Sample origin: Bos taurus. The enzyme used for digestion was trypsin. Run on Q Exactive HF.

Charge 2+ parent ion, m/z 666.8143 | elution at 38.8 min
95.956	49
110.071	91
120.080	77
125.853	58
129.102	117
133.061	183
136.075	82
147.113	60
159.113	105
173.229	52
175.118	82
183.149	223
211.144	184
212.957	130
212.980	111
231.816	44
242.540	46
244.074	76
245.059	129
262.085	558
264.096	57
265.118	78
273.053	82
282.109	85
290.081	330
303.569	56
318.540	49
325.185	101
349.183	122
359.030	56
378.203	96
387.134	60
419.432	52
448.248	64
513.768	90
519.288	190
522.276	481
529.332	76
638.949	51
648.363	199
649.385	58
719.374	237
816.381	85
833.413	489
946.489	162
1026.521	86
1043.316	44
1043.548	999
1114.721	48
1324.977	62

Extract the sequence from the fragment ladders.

Charge 2+ and m/z 666.8143 put the neutral mass of the precursor at 1331.614 Da.

y series read C-terminus first; origin at water plus a proton (19.018):
y1 175.118: +156.100 = R
y? 349.183: +174.065 = perhaps C(+71.04), or S + S
y? 448.248: +99.065 = V
y? 519.288: +71.040 = A
y? 719.374: +200.086 = perhaps A + E (order unknown)
y? 833.413: +114.039 = N
y? 946.489: +113.076 = L/I
y? 1043.548: +97.059 = P
Delta (MH+ - last y): 289.07 = perhaps C(+71.04) + D (order unknown)

From a start of one proton (1.007), the b ions read from the N-terminal end:
b2 290.081: +289.074 = perhaps C(+71.04) + D (order unknown)
b3 387.134: +97.053 = P

Result: (289.074 Da)PLN(200.086 Da)AV(174.065 Da)R, incomplete where a mass is shown. L = Leu or Ile.

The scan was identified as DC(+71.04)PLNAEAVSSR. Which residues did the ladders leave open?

289.074: DC(+71.04), 289.073 by calculation
200.086: AE, 200.080 by calculation
174.065: SS, 174.064 by calculation
The whole peptide comes to 1331.614 Da, against 1331.614 measured.

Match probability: 0.99
Identified fragments: y1 = 175.118, int. PL-CO = 183.149, int. PL = 211.144, a2 = 262.085, b2 = 290.081, int. PLN = 325.185, y3 = 349.183, b3 = 387.134, y4 = 448.248, y10-NH3^2+ = 513.768, y5 = 519.288, y10^2+ = 522.276, y7 = 719.374, y8-NH3 = 816.381, y8 = 833.413, y9 = 946.489, y10-NH3 = 1026.521, y10 = 1043.548